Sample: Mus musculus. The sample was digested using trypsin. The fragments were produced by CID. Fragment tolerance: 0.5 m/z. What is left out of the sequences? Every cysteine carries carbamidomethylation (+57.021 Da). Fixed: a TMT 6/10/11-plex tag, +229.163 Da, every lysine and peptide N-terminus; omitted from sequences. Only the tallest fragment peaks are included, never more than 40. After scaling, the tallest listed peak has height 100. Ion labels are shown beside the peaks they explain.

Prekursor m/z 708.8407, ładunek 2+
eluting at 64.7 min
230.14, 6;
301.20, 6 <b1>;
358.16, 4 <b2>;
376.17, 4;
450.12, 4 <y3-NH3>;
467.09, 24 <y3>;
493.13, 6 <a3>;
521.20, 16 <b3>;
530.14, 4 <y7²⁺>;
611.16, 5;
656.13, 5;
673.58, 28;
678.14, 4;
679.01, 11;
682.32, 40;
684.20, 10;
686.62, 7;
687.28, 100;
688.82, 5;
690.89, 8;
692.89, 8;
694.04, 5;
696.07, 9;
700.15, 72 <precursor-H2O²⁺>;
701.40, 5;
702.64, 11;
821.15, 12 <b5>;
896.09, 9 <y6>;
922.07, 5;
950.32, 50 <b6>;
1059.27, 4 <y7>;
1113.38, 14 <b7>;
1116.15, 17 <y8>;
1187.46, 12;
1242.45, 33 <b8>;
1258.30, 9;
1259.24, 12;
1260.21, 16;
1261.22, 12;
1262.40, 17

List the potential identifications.
AGYWNEYER, probability 99%

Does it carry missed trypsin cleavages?
Count: 0.

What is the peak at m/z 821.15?
What appears at m/z 821.15 is b5, namely the first 5 residues (AGYWN), charge 1+.

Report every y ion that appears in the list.
y3, y6, y7 and y8.